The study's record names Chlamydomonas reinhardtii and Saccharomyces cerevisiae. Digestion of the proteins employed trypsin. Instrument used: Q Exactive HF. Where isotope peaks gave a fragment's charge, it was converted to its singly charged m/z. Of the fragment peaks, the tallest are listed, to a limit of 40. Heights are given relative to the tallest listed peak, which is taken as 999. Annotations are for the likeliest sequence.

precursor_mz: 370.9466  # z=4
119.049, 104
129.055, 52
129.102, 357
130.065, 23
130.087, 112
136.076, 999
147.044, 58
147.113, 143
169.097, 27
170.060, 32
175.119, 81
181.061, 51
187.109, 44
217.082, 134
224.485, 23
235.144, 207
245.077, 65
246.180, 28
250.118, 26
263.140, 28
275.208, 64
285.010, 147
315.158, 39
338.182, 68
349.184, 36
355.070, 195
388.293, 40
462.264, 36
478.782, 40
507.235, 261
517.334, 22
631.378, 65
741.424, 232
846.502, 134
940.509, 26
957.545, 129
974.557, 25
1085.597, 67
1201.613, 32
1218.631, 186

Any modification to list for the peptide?
No, there is none to report.

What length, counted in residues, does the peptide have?
12 residues in total.

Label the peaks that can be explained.
136.08 Imm-Y; 129.10 y1-H2O; 235.14 a2; 1218.63 y10; 147.11 y1; 217.08 int DE-CO; 846.50 y7; 957.55 y8-NH3; 130.09 y1-NH3; 1085.60 y9-H2O; 631.38 y5; 245.08 int DE; 275.21 y2; 478.78 y8-H2O^2; 388.29 y3; 1201.61 y10-NH3; 263.14 b2; 974.56 y8; 517.33 y4

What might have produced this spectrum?
YVDEQSKNELKK (prob. 99%)

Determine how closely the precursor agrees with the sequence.
The m/z calculates to 370.9465, so the error is +0.3 ppm.

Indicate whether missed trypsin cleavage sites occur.
Yes; the enzyme missed 2, after K7 and K11.